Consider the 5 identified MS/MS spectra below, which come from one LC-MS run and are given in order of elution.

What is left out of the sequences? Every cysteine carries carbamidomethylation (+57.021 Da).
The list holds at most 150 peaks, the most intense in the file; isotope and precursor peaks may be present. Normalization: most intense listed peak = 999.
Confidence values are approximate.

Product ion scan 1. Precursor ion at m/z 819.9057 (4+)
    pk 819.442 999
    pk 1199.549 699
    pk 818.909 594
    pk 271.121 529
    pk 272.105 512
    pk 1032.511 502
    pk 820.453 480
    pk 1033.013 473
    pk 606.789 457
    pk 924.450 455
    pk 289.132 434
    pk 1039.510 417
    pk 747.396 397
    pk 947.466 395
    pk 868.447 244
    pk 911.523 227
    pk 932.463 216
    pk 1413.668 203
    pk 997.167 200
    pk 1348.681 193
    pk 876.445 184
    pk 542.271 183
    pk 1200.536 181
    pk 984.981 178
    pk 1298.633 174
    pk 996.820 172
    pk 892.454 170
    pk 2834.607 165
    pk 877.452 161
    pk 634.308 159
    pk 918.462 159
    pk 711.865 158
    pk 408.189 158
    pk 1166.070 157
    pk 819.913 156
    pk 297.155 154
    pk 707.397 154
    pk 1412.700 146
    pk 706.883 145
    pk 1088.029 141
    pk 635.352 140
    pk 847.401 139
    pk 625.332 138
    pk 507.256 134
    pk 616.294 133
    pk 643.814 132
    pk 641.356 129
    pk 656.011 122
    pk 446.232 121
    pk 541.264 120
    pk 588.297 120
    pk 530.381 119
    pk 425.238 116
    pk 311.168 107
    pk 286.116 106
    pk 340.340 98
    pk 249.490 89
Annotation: 271.121 -> b2-H2O, 272.105 -> b2-NH3, 289.132 -> b2, 311.168 -> PVN internal, 408.189 -> y3, 425.238 -> PLVD internal, 507.256 -> y4, 542.271 -> b9^2, 606.789 -> b10^2, 635.352 -> y5, 711.865 -> b12^2, 847.401 -> b7, 868.447 -> b15^2, 892.454 -> y7, 932.463 -> b16^2, 1032.511 -> y17^2, 1033.013 -> y17^2 iso1, 1039.510 -> y8, 1088.029 -> y18-H2O^2, 1199.549 -> y9, 1298.633 -> y10
What it could be:
#1 CKPVNTFVHEPLVDVQNVCFQEKVTCK picked at isotope +1 [probable]
Matched intensity: 44%
Residues the ladder does not order: C1-K2, P3-F7, V8-H9, P11-L12, V13-V15, Q21-E22, T25-K27

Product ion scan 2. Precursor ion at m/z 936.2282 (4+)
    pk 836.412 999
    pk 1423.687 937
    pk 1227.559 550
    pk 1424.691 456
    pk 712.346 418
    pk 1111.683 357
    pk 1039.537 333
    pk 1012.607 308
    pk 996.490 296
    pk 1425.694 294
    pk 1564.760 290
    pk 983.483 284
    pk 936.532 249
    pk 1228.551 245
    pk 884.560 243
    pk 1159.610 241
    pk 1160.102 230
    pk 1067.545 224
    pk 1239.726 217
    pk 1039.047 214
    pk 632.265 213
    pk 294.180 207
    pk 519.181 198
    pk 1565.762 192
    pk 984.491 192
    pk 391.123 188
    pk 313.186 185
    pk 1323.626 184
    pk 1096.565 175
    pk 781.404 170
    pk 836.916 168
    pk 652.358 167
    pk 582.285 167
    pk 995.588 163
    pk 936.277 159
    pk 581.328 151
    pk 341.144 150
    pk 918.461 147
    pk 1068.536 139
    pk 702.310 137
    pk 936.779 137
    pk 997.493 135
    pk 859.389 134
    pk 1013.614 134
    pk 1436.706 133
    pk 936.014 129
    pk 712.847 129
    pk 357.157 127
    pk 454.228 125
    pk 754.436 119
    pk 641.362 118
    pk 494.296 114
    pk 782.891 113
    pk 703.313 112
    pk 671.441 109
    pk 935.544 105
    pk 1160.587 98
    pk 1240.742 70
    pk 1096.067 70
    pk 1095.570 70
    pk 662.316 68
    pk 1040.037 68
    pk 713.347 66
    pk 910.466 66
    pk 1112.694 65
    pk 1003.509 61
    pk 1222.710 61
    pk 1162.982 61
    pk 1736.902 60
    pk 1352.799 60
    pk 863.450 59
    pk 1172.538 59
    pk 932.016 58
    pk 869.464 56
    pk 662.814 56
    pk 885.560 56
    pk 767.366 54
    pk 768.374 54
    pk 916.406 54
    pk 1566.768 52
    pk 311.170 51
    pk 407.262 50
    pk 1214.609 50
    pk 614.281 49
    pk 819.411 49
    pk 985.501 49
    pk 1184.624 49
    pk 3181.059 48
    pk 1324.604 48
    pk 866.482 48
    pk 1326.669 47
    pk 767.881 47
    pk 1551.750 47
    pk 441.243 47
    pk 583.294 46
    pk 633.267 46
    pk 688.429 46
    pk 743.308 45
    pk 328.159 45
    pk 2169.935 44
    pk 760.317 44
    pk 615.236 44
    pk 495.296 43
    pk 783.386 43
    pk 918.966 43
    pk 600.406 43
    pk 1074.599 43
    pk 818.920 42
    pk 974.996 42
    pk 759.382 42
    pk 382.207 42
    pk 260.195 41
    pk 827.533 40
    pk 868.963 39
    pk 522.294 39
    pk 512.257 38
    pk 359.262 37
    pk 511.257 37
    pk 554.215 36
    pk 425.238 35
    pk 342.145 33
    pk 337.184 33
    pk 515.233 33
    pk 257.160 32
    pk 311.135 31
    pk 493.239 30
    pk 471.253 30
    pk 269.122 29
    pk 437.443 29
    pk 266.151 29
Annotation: 294.180 -> y2, 313.186 -> b3, 328.159 -> QAQ internal, 341.144 -> PQD internal, 342.145 -> PQD internal iso1, 357.157 -> PVC internal, 382.207 -> y7-H2O^2, 407.262 -> y3, 441.243 -> b4, 454.228 -> LPQD internal, 494.296 -> y4, 495.296 -> y4 iso1, 511.257 -> b5-NH3, 512.257 -> b5-NH3 iso1, 581.328 -> y5, 582.285 -> PQDLQ internal, 583.294 -> PQDLQ internal iso1, 614.281 -> y11^2, 641.362 -> b6, 652.358 -> y6, 702.310 -> PAVCHH internal, 703.313 -> PAVCHH internal iso1, 712.346 -> y13^2, 712.847 -> y13^2 iso1, 713.347 -> y13^2 iso2, 754.436 -> b7, 767.366 -> y14-H2O^2, 768.374 -> b14-NH3^2, 781.404 -> y7, 868.963 -> b16^2, 869.464 -> b16^2 iso1, 996.490 -> y9, 997.493 -> y9 iso1, 1039.047 -> b19^2, 1067.545 -> y10, 1095.570 -> b20^2, 1096.067 -> b20^2 iso1, 1096.565 -> b20^2 iso2, 1159.610 -> b21^2, 1160.102 -> b21^2 iso1, 1227.559 -> y11, 1423.687 -> y13, 1424.691 -> y13 iso1, 1425.694 -> y13 iso2, 1436.706 -> y26-H2O^2, 1551.750 -> y14, 1736.902 -> b16
What it could be:
#1 LQAQSLLPAVCHHPALPQDLQPVCASQEASSIFK picked at isotope +1 [probable]
Matched intensity: 45%
Residues the ladder does not order: L1-A3, S5-L6, P8-L16, P17-D19, P22-V23, S26-Q27, F33-K34

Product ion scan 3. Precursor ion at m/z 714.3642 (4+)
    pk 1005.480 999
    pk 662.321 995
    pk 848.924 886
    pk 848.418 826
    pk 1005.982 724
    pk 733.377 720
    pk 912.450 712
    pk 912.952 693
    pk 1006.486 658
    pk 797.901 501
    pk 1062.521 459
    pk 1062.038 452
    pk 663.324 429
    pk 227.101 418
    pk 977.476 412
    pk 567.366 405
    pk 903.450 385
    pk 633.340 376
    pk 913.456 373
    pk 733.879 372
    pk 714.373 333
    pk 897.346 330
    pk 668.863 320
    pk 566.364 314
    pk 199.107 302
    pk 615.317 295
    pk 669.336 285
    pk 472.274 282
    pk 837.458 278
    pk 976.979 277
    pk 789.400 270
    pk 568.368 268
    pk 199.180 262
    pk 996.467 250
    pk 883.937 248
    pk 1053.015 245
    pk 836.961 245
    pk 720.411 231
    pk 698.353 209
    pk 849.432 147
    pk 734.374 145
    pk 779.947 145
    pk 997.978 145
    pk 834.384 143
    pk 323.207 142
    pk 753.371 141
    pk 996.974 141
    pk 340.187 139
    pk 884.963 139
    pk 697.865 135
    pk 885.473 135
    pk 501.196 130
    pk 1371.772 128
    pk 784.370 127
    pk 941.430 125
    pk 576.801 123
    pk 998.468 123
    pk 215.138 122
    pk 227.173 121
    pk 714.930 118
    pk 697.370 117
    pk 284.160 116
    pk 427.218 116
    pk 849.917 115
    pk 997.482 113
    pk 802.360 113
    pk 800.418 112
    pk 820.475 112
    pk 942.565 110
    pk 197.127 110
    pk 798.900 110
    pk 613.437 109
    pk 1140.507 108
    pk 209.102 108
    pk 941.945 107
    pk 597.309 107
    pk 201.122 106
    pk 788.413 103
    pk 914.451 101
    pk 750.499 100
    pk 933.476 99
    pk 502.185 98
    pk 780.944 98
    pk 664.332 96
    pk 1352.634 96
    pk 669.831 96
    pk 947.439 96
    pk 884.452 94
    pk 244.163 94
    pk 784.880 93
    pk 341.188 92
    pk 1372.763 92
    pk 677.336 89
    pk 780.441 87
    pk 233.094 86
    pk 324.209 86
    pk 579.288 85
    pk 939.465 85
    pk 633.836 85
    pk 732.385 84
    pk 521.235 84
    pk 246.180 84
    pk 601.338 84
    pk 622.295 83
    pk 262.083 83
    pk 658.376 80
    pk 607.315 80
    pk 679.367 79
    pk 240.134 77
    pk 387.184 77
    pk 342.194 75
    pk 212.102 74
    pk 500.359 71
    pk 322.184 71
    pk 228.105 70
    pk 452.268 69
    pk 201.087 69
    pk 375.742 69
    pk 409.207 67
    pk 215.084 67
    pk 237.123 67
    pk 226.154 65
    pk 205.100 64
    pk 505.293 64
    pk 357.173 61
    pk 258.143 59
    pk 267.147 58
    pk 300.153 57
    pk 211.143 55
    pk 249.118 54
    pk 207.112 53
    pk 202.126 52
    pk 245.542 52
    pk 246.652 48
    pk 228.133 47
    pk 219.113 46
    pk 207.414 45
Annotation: 205.100 -> a2, 215.084 -> b2-H2O, 233.094 -> b2, 300.153 -> LGE internal, 323.207 -> y4^2, 357.173 -> LGEG internal, 472.274 -> y3-NH3, 576.801 -> y9^2, 615.317 -> b6-H2O, 633.340 -> b6, 697.865 -> y11^2, 732.385 -> b7, 733.377 -> y12^2, 733.879 -> y12^2 iso1, 734.374 -> y12^2 iso2, 789.400 -> y13-NH3^2, 797.901 -> y13^2, 848.418 -> y14^2, 848.924 -> y14^2 iso1, 849.432 -> y14^2 iso2, 883.937 -> y15^2, 903.450 -> b25^3, 912.450 -> y16^2, 912.952 -> y16^2 iso1, 913.456 -> y16^2 iso2, 976.979 -> y17^2, 977.476 -> y17^2 iso1, 996.467 -> y18-H2O^2, 996.974 -> y18-H2O^2 iso1, 997.482 -> y18-H2O^2 iso2, 997.978 -> y18-H2O^2 iso3, 1005.480 -> y18^2, 1005.982 -> y18^2 iso1, 1006.486 -> y18^2 iso2, 1053.015 -> y19-H2O^2, 1062.038 -> y19^2
What it could be:
#1 MTVSTLVLGEGATEAEISMTSTRWRK [confident]
Matched intensity: 47%
Residues the ladder does not order: M1-T2, V3-L6, E16-I17, S18-T22, R23-R25

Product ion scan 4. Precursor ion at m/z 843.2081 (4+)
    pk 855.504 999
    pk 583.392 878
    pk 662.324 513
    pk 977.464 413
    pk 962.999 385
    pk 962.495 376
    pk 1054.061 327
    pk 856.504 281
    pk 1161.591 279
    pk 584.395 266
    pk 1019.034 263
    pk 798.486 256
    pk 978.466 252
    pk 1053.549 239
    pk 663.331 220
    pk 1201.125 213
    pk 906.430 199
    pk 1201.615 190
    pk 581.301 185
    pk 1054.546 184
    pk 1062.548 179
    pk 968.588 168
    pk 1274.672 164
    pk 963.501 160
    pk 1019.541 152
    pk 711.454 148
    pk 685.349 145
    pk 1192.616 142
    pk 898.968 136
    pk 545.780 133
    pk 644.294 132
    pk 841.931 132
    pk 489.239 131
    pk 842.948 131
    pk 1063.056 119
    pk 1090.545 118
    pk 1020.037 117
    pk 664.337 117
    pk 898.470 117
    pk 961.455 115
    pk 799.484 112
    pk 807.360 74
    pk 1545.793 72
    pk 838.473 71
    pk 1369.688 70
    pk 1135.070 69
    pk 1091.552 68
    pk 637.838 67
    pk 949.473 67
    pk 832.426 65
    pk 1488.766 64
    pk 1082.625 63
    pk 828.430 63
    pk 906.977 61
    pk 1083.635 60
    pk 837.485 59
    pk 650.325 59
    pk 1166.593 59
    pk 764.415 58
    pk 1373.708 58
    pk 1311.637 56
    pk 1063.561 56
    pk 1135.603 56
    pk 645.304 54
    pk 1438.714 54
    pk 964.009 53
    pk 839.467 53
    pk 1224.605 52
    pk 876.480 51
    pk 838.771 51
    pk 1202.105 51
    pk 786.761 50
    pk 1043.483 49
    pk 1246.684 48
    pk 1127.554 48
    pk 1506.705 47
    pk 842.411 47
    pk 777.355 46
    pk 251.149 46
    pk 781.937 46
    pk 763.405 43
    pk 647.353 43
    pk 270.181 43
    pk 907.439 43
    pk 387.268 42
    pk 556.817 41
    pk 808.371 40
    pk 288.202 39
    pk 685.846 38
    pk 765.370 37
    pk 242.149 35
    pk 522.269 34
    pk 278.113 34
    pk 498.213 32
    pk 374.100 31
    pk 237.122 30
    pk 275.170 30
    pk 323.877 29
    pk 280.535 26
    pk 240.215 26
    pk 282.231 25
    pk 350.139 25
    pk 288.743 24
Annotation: 242.149 -> LQ internal, 251.149 -> HL internal, 278.113 -> YN internal, 288.202 -> y2, 387.268 -> y3, 489.239 -> b9^2, 545.780 -> b10^2, 581.301 -> b11^2, 583.392 -> y5, 584.395 -> y5 iso1, 637.838 -> b12^2, 644.294 -> b6, 711.454 -> y6, 798.486 -> y7, 799.484 -> y7 iso1, 807.360 -> b7, 837.485 -> y8-H2O, 838.473 -> y8-NH3, 838.771 -> b23^3, 842.948 -> parent^4, 855.504 -> y8, 856.504 -> y8 iso1, 898.470 -> b17^2, 898.968 -> b17^2 iso1, 906.430 -> b8, 907.439 -> b8 iso1, 949.473 -> a9, 962.495 -> b18^2, 962.999 -> b18^2 iso1, 963.501 -> b18^2 iso2, 964.009 -> b18^2 iso3, 968.588 -> y9, 977.464 -> b9, 978.466 -> b9 iso1, 1019.034 -> b19^2, 1019.541 -> b19^2 iso1, 1020.037 -> b19^2 iso2, 1053.549 -> b20-H2O^2, 1062.548 -> b20^2, 1063.056 -> b20^2 iso1, 1063.561 -> b20^2 iso2, 1082.625 -> y10, 1083.635 -> y10 iso1, 1090.545 -> b10, 1091.552 -> b10 iso1, 1135.070 -> b21-H2O^2, 1161.591 -> b11, 1192.616 -> b22-NH3^2, 1201.125 -> b22^2, 1246.684 -> a12, 1274.672 -> b12, 1488.766 -> b14, 1545.793 -> b15
What it could be:
#1 ATERADYVALAIVDGHLQLSYNLGSQPVVLR picked at isotope +1 [probable]
Matched intensity: 70%
Residues the ladder does not order: A1-D6, V13-D14, H16-L17, P27-V28, L30-R31

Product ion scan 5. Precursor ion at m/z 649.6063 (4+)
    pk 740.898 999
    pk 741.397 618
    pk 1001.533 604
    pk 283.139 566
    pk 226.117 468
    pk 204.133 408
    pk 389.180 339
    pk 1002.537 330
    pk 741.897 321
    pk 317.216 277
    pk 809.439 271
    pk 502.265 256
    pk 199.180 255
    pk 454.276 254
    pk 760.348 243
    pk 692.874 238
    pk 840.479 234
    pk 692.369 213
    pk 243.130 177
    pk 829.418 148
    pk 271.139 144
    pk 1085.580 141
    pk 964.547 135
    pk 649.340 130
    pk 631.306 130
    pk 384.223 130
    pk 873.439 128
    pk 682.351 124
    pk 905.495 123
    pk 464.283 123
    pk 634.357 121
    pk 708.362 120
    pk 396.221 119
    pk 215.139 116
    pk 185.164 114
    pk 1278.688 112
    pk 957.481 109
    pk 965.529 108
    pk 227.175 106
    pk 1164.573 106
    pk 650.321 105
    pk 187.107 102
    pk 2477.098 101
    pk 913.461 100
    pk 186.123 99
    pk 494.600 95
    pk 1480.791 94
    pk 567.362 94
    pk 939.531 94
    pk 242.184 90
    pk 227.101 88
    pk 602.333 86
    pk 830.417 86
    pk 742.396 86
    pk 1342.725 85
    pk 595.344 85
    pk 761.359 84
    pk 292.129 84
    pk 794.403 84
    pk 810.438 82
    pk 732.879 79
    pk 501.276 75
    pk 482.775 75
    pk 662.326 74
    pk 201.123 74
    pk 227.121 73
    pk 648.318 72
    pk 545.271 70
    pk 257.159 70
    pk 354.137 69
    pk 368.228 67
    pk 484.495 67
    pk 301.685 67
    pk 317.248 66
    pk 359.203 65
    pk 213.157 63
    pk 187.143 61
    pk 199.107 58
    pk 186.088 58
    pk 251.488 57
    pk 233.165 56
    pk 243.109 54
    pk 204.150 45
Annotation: 186.123 -> y2-H2O, 187.107 -> y2-NH3, 204.133 -> y2, 242.184 -> b2, 283.139 -> PGQ internal, 317.216 -> y3, 389.180 -> PQY internal, 396.221 -> LPGQ internal, 464.283 -> y4, 501.276 -> b8^2, 502.265 -> PQYL internal, 631.306 -> PQYLE internal, 682.351 -> y6, 692.369 -> y12^2, 692.874 -> y12^2 iso1, 740.898 -> y13^2, 741.397 -> y13^2 iso1, 741.897 -> y13^2 iso2, 742.396 -> y13^2 iso3, 760.348 -> PQYLEE internal, 829.418 -> y7, 830.417 -> y7 iso1, 957.481 -> y8, 1001.533 -> b8, 1002.537 -> b8 iso1, 1085.580 -> y9, 1480.791 -> y13
What it could be:
#1 LKPQYLEELPGQLKQFSMFLGK picked at isotope +1 [probable]
Matched intensity: 53%
Residues the ladder does not order: L1-K2, P3-E8, G11-L13, S17-M18, G21-K22

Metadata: Sample organism: Homo sapiens. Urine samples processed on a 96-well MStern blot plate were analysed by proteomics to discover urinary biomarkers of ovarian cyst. Experimental condition: material: urine; method: MStern blot, Q Exactive, 75 min gradient, DDA. Enzymatic digestion was performed using trypsin. Fragmented by HCD.